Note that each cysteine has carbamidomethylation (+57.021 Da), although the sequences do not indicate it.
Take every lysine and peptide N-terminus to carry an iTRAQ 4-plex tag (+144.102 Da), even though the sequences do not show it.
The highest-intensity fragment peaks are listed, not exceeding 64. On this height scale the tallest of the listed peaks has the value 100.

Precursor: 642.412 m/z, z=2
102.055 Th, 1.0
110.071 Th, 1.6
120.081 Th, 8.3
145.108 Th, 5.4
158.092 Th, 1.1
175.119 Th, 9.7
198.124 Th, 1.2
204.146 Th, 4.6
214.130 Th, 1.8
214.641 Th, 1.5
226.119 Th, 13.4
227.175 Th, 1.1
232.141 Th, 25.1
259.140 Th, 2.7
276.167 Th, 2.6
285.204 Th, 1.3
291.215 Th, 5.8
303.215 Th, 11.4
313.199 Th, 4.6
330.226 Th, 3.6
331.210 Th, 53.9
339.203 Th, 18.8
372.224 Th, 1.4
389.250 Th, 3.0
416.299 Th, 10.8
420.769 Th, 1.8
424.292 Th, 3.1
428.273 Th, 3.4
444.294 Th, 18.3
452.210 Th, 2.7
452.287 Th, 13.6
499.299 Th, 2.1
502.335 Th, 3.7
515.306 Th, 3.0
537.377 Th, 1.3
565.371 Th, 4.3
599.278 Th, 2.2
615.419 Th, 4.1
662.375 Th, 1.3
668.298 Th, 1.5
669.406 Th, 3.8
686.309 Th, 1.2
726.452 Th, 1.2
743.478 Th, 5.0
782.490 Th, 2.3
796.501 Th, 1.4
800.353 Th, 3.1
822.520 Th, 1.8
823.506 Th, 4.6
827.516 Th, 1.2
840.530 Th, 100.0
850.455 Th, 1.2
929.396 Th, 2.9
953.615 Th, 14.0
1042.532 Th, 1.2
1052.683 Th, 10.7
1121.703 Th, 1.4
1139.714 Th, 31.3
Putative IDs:
1) SVIPQIIITR (confident)
Mods: only the fixed ones | Elemental formula: C56[13C]3H106N15[15N]O15 | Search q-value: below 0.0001 | Measured neutral mass: 1282.809 Da | Stretches of unproven order: none
Labelled peaks:
* 145.108 = whole tag
* 158.092 = y1-NH3
* 175.119 = y1
* 198.124 = internal-PQ-CO
* 204.146 = a1
* 226.119 = internal-PQ
* 227.175 = internal-II
* 232.141 = b1
* 259.140 = y2-NH3
* 276.167 = y2
* 303.215 = a2
* 313.199 = b2-H2O
* 331.210 = b2
* 339.203 = internal-IPQ
* 372.224 = y3-NH3
* 389.250 = y3
* 416.299 = a3
* 420.769 = y7 2+
* 444.294 = b3
* 452.287 = internal-IPQI
* 502.335 = y4
* 565.371 = internal-PQIII
* 615.419 = y5
* 669.406 = b5
* 726.452 = y6-NH3
* 743.478 = y6
* 782.490 = b6
* 822.520 = y7-H2O
* 823.506 = y7-NH3
* 840.530 = y7
* 953.615 = y8
* 1052.683 = y9

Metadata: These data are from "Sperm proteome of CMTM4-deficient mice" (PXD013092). Source organism: Mus musculus. Recorded for this sample: material: sperm; itraq mix: Cmtm4 knockout and wild type. Digest: trypsin. The instrument in this experiment was Q Exactive.